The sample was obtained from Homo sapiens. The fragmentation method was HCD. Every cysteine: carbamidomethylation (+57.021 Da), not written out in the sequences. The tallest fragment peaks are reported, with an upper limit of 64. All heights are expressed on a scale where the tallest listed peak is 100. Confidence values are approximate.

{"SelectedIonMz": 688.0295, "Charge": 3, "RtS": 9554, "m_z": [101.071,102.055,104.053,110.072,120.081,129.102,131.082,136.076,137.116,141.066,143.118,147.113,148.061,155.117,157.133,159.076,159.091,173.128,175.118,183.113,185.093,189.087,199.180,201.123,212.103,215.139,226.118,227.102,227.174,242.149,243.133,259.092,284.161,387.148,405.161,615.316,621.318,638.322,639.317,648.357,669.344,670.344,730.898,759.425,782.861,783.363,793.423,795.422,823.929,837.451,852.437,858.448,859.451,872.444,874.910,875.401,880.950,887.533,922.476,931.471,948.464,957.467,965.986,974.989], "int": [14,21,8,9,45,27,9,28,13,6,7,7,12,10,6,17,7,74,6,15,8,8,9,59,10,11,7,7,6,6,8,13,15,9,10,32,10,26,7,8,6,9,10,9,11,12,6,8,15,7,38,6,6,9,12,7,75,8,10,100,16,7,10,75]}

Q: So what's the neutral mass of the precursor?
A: 2061.067 Da, obtained as 3 × (m/z − 1.00728).

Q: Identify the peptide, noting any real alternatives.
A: ISTGGGETEETLKKLLQEE (prob. 0.99)

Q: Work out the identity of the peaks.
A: 148.061 -> y1, 405.161 -> y3, 759.425 -> y6, 730.898 -> y12^2, 795.422 -> y13^2, 823.929 -> y14^2, 852.437 -> y15^2, 880.950 -> y16^2, 931.471 -> y17^2, 621.318 -> y17^3, 974.989 -> y18^2, 201.123 -> b2, 259.092 -> y2-H2O, 387.148 -> y3-H2O, 872.444 -> y16-NH3^2, 922.476 -> y17-H2O^2, 965.986 -> y18-H2O^2, 183.113 -> b2-H2O, 284.161 -> b3-H2O, 173.128 -> a2, 131.082 -> internal TG-CO, 141.066 -> internal TG-H2O, 159.076 -> internal TG, 189.087 -> internal ST, 199.180 -> internal LL-CO, 215.139 -> internal TL, 227.174 -> internal LL, 242.149 -> internal LQ, 101.071 -> imm. Q, 102.055 -> imm. E